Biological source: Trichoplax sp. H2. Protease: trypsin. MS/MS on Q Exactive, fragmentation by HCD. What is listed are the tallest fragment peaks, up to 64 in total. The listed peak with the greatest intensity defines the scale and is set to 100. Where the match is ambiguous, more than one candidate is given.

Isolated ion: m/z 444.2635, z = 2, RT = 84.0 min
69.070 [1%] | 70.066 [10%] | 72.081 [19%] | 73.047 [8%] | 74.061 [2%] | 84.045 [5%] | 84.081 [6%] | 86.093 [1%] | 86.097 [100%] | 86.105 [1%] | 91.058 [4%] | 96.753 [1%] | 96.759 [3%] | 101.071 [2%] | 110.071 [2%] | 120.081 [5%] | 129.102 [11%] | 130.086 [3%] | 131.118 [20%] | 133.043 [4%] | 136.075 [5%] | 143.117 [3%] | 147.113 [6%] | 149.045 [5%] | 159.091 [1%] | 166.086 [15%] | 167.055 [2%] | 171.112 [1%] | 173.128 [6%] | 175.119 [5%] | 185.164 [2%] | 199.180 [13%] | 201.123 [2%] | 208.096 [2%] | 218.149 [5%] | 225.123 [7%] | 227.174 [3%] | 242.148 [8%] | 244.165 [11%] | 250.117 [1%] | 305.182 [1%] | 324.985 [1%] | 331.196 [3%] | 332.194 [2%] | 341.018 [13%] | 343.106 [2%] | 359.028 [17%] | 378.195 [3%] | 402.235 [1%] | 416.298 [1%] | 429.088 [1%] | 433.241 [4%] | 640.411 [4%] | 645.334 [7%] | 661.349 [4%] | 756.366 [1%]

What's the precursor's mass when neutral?
With 1.00728 as the proton mass, (m/z − 1.00728) × 2 = 886.512 Da.

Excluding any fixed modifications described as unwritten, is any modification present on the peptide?
No, none to report.

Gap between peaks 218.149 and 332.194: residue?
gap=114.045; residue=asparagine (N); residue mass=114.043

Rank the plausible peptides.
{"LLDITNAK": "98%"}

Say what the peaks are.
  74.061 immonium T
  84.081 immonium K-NH3
  86.097 immonium L/I
  129.102 y1-H2O
  130.086 y1-NH3
  147.113 y1
  199.180 a2
  201.123 y2-NH3
  218.149 y2
  227.174 b2
  332.194 y3
  433.241 y4
  661.349 y6